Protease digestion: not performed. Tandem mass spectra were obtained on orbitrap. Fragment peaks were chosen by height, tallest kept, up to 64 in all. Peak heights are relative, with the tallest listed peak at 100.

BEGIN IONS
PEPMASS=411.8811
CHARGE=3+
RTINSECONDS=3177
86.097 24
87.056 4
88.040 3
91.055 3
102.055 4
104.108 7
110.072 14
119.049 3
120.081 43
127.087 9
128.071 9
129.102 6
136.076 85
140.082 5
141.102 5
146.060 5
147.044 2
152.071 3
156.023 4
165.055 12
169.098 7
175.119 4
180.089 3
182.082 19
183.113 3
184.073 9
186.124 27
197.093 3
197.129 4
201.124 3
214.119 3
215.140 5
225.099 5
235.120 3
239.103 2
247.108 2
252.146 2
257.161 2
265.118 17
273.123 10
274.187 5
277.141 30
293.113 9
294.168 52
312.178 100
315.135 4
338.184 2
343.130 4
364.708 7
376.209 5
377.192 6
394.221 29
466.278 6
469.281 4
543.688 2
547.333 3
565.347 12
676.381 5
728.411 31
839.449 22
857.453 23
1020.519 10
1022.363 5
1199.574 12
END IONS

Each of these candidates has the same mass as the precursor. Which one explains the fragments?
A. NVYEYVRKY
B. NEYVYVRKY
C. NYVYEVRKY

A.

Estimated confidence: secure, 99%
Fragment ions: 87.06 is a1, 102.06 is imm(E), 136.08 is imm(Y), 182.08 is y1, 186.12 is a2, 197.09 is b2-NH3, 214.12 is b2, 364.71 is y5^2+, 466.28 is y3, 547.33 is y4-H2O, 565.35 is y4, 728.41 is y5, 839.45 is y6-H2O, 857.45 is y6, 1020.52 is y7